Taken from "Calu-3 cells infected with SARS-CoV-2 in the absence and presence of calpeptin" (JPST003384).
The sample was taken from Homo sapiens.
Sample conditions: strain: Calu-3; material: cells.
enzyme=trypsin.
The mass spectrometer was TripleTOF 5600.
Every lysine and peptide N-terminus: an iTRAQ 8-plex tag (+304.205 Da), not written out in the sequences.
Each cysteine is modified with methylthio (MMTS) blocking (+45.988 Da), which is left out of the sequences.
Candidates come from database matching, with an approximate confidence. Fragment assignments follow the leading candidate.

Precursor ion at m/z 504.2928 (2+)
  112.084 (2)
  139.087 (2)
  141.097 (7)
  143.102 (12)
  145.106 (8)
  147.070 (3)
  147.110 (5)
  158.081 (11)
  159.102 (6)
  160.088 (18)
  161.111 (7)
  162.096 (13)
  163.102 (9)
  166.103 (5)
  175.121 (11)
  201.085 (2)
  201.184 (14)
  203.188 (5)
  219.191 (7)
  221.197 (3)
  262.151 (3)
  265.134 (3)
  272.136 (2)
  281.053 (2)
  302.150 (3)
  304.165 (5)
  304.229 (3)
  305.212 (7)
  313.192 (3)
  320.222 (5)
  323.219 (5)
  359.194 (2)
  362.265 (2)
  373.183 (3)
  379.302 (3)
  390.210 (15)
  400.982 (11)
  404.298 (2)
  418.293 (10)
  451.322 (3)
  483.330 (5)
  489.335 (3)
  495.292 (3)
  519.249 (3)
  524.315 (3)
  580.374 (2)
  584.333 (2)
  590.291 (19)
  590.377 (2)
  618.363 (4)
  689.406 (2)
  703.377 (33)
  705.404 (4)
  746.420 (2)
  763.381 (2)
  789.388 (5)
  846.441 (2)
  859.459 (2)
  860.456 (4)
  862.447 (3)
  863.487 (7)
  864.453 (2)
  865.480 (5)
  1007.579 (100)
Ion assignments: 175.121: y1, 262.151: y2, 302.150: y3-17, 305.212: tag ion, 373.183: y4-17, 390.210: y4, 418.293: b1, 489.335: b2, 495.292: prec-18^2, 519.249: y5, 590.291: y6, 590.377: a3, 689.406: b4, 746.420: b5, 1007.579: prec
Best hit: IAEAGSR (prob. 0.98)
Formula: C35[13C]7H74N13[15N]O14
Theoretical neutral mass: 1006.5714 Da